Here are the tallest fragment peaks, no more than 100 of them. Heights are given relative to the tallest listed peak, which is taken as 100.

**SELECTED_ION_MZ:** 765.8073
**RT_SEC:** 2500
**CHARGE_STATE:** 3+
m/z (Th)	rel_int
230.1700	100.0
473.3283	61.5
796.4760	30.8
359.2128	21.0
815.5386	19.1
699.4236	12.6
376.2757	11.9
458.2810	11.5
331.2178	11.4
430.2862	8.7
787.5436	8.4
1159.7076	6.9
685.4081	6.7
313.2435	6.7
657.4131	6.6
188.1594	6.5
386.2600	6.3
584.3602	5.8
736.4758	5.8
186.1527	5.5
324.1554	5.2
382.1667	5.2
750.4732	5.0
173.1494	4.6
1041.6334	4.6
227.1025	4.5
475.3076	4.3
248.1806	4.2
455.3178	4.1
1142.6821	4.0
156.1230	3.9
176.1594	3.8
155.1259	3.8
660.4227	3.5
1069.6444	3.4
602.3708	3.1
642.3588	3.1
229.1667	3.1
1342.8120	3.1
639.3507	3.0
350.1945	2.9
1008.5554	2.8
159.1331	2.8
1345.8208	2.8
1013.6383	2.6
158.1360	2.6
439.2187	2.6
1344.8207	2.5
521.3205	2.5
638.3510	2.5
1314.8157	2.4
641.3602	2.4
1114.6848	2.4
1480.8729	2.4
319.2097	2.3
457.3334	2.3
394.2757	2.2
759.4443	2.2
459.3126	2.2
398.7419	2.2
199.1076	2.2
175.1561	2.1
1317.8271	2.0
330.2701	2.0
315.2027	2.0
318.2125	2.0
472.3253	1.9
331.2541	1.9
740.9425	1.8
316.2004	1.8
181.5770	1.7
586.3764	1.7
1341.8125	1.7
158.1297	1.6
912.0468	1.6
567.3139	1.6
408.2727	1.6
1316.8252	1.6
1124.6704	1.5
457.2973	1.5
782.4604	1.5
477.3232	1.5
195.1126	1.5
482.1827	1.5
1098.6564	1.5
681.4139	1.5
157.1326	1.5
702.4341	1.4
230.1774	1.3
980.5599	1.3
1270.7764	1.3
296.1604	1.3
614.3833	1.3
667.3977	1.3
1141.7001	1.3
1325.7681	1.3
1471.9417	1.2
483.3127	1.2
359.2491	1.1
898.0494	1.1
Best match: (+229.16)-EVK(+229.16)PETK(+229.16)PPEPK(+229.16) [99%]
Modified residues: a TMT 6/10/11-plex tag on the N-terminus, a TMT 6/10/11-plex tag on K3, a TMT 6/10/11-plex tag on K7 and a TMT 6/10/11-plex tag on K12; Chemical formula: C94[13C]16H183N19[15N]4O28; Theoretical neutral mass: 2294.4021 Da; Share of listed intensity explained: 68%; Bond coverage: 10 of 11; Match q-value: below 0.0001; Protein's organism: Mus musculus; Neutral mass: 2294.400 Da; Order taken from the database: P4-E5
Peak labels:
m/z 230.1700: intact tag
m/z 473.3283: y2
m/z 796.4760: y5
m/z 359.2128: b1
m/z 815.5386: b3
m/z 699.4236: y4
m/z 376.2757: y1
m/z 458.2810: b2
m/z 331.2178: a1
m/z 430.2862: a2
m/z 787.5436: a3
m/z 685.4081: int(K(+229.16)PET)
m/z 584.3602: y3-H2O
m/z 324.1554: int(PPE)
m/z 750.4732: b7 2+
m/z 1041.6334: b5
m/z 227.1025: int(PE)
m/z 455.3178: y2-H2O
m/z 1142.6821: b6
m/z 602.3708: y3
m/z 1013.6383: a5
m/z 521.3205: b5 2+
m/z 1114.6848: a6
m/z 1480.8729: y9
m/z 457.3334: int(VK(+229.16))
m/z 459.3126: int(TK(+229.16))
m/z 398.7419: y5 2+
m/z 199.1076: int(PE-CO)
m/z 740.9425: y9 2+
m/z 912.0468: b10 2+
m/z 408.2727: b3 2+
m/z 1124.6704: b6-H2O
m/z 782.4604: int(PETK(+229.16)P)
m/z 195.1126: int(PP)
m/z 681.4139: y4-H2O
m/z 359.2491: y1-NH3

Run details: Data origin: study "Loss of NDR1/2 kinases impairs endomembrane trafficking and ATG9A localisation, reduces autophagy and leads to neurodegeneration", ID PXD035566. Organism: Mus musculus. Experimental condition: strain: C57BL/6J background; material: hippocampus; time: postnatal day 20; extract: total proteome (phospho-enrichment flow-through), high-pH reversed-phase fraction; tmt mix: 5 control and 5 Ndr1/2 double knockout hippocampi; fraction: high-pH fraction 4. The proteins were cleaved with trypsin. The instrument was Orbitrap Eclipse, and the fragmentation method was HCD.